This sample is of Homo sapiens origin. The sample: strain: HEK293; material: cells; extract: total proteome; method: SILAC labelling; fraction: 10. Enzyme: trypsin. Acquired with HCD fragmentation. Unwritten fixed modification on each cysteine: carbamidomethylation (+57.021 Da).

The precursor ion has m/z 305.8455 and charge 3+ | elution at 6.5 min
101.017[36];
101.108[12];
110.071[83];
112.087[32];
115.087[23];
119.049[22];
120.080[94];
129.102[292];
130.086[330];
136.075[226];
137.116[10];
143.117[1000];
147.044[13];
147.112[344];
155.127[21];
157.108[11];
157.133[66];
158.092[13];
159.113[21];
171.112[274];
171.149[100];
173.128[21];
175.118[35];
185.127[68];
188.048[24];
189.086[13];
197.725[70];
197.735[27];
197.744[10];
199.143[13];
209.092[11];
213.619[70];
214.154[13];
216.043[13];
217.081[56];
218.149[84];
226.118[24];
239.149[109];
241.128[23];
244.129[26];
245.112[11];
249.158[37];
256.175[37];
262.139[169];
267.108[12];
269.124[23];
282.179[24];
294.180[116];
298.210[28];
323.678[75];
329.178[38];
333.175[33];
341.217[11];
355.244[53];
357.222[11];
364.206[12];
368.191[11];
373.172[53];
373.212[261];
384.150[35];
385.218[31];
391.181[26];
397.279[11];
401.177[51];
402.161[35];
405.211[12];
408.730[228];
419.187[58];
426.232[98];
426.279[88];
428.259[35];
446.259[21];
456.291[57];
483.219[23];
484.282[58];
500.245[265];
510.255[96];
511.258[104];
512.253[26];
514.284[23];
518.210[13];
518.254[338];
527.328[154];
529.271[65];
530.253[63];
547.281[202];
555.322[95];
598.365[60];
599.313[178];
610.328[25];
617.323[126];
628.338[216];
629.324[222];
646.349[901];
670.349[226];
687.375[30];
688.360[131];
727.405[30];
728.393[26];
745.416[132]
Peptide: VAVVREDK [0.99]
Modifications: none; Mass error: -4.2 ppm; Share of listed intensity explained: 60%; Cleavages seen: 7 of 7; Source protein: DNA polymerase delta subunit 3 (POLD3, Q15054); Residues: 77-84; Protein's organism: Homo sapiens; Precursor neutral mass: 914.515 Da
Annotation:
- imm. K, 101.11
- imm. R-NH3, 112.09
- y1-H2O, 129.10
- y1-NH3, 130.09
- a2, 143.12
- y1, 147.11
- b2, 171.11
- int(VV-CO), 171.15
- int(VV), 199.14
- y2-H2O, 244.13
- y2-NH3, 245.11
- int(VR), 256.18
- y2, 262.14
- y5²⁺, 323.68
- int(VVR), 355.24
- y6-H2O²⁺, 364.21
- y3-H2O, 373.17
- y6²⁺, 373.21
- int(VRE), 385.22
- y3, 391.18
- int(RED), 401.18
- y7²⁺, 408.73
- int(AVVR), 426.28
- int(VRED), 500.25
- y4-H2O, 529.27
- y4-NH3, 530.25
- y4, 547.28
- y5-H2O, 628.34
- y5-NH3, 629.32
- y5, 646.35
- y6-H2O, 727.41
- y6-NH3, 728.39
- y6, 745.42